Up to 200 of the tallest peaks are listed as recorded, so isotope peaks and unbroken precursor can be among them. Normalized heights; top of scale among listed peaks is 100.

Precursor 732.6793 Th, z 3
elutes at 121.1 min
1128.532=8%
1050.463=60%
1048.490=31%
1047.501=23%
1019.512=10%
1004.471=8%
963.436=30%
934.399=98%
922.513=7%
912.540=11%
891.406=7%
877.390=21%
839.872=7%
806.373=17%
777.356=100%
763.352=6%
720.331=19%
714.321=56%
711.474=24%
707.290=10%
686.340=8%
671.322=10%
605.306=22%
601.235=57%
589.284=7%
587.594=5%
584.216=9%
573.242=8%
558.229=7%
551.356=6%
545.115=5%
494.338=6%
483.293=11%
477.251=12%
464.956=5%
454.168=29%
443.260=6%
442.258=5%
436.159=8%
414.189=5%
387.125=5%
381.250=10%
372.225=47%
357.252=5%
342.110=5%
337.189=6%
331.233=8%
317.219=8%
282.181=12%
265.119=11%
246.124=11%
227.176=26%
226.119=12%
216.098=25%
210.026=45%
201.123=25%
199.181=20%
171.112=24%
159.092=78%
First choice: (+43.01)-EGSHFIYGIVSWGDQC(+57.02)GLK, probability 85%
Elemental formula: C98H142N26O30S; Precursor error: +2.5 ppm; Bonds covered: 13 of 18; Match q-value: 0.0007; Neutral mass: 2195.016 Da
Ion assignments: 159.092 is Imm-W, 171.112 is int(GI), 317.219 is y3+, 436.159 is b4-H2O+, 454.168 is b4+, 477.251 is y4+, 573.242 is a5+, 601.235 is b5+, 605.306 is y5+, 714.321 is b6+, 720.331 is y6+, 777.356 is y7+, 877.390 is b7+, 934.399 is b8+, 963.436 is y8+, 1047.501 is b9+, 1050.463 is y9+, 1128.532 is b10-H2O+

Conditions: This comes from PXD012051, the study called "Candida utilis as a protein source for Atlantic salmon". This sample is of Salmo salar origin. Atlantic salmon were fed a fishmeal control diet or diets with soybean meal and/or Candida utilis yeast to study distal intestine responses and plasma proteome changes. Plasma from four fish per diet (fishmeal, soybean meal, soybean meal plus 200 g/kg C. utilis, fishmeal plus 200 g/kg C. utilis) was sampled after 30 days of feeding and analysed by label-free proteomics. Recorded for this sample: material: blood plasma. Proteins were digested with trypsin. Measurements were performed with Q Exactive as the instrument.